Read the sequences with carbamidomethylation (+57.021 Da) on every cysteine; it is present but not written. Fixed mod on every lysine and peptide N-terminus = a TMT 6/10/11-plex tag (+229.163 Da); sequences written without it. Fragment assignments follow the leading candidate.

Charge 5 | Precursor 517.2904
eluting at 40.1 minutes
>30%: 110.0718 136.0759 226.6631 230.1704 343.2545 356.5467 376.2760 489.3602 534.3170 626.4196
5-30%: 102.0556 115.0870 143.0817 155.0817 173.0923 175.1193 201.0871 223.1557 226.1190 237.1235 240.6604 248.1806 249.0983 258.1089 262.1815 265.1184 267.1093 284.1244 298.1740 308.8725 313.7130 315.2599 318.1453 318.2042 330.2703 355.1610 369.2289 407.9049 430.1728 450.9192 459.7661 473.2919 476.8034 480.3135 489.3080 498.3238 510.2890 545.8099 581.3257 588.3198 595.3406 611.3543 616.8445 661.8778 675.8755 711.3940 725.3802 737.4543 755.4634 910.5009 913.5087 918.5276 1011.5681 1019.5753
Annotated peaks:
376.2760: y1 +K
489.3602: y2 +I
626.4196: y3 +H
313.7130: y3++
755.4634: y4 +E
918.5276: y5 +Y
459.7661: y5++
1019.5753: y6 +T
510.2890: y6++
545.8099: y7++ +A
581.3257: y8++ +A
616.8445: y9++ +A
343.2545: b1 +L
480.3135: b2 +H
240.6604: b2++
595.3406: b3 +D
298.1740: b3++
476.8034: b4++ +K
318.2042: b4+++
534.3170: b5++ +D
356.5467: b5+++
611.3543: b7++ +PG
407.9049: b7+++
675.8755: b8++ +E
450.9192: b8+++
711.3940: b9++ +A
737.4543: y4-H2O
369.2289: y4-H2O++
315.2599: a1
115.0870: internal AA-CO
143.0817: internal AA
155.0817: internal PG
173.0923: internal AT
201.0871: internal EA
237.1235: internal TY-CO
249.0983: internal EH-H2O
258.1089: internal GEA
265.1184: internal TY
267.1093: internal EH
284.1244: internal PGE
355.1610: internal PGEA
430.1728: internal YEH
473.2919: internal DK
588.3198: internal DKD
725.3802: internal HDKD
102.0556: imm. E
110.0718: imm. H
136.0759: imm. Y
230.1704: tag ion
Best hit: LHDKDPGEAAATYEHIK
Conf.: high, 99%
Also possible: none
Precursor error: +1.8 ppm
Share of listed intensity explained: 89%
Bonds covered: 15 of 16
Organism: Mus musculus
Order not fixed by the main ion series: P6-G7

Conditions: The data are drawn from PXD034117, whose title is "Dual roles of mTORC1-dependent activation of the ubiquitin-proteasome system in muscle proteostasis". organism=Mus musculus. Recorded for this sample: material: skeletal muscle. Protease for the digest: trypsin. Mass spectrometer used: Q Exactive HF.